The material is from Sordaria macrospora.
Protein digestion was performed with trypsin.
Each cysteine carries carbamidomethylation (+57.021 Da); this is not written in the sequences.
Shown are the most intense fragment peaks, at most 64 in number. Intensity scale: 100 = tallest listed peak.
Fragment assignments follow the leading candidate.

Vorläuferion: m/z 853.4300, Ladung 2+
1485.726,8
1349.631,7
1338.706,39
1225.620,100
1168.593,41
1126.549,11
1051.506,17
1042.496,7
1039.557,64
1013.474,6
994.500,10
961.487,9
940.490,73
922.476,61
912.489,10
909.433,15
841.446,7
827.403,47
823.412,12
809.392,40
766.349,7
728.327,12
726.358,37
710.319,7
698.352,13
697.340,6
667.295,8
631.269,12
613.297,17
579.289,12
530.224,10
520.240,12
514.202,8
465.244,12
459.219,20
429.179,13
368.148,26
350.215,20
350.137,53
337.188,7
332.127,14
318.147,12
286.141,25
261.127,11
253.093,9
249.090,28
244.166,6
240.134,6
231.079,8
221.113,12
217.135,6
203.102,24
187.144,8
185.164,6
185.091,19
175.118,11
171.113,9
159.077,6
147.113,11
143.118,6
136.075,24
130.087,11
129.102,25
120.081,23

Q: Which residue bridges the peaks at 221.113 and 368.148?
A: The gap equals 147.035 and corresponds to methionine (M) with oxidation, which has a residue mass of 147.035.

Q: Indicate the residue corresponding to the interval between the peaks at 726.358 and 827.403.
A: Gap 101.045: threonine (T), residue mass 101.048.

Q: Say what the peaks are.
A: 221.11 y2 +TT, 368.15 y3 +M[+15.9949], 667.30 y6 +EGL, 350.22 b3 +VIH, 465.24 b4 +D, 579.29 b5 +N, 726.36 b6 +F, 827.40 b7 +T, 940.49 b8 +I, 1039.56 b9 +V, 1168.59 b10 +E, 1225.62 b11 +G, 1338.71 b12 +L, 1485.73 b13 +M[+15.9949], 203.10 y2-H2O, 350.14 y3-H2O, 520.24 y5-H2O, 809.39 b7-H2O, 922.48 b8-H2O, 185.16 a2, 912.49 a8, 143.12 int. GL-CO, 171.11 int. GL, 231.08 int. M[+15.9949]T-H2O, 249.09 int. M[+15.9949]T, 253.09 int. HD, 261.13 int. LM[+15.9949], 286.14 int. VEG, 318.15 int. GLM[+15.9949], 514.20 int. HDNF, 120.08 imm. F

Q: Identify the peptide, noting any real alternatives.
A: VIHDNFTIVEGLM[+15.9949]TT, probability 0.99

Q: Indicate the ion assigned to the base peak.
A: The peak at m/z 1225.620 is b11: the first 11 residues (VIHDNFTIVEG), charge 1+.

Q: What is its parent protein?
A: Glyceraldehyde-3-phosphate dehydrogenase (GPD, Q8WZN0), residues 162 to 176.

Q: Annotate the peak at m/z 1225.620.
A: You are looking at b11 at m/z 1225.620, which corresponds to the first 11 residues (VIHDNFTIVEG), charge 1+.

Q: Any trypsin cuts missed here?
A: The peptide contains none.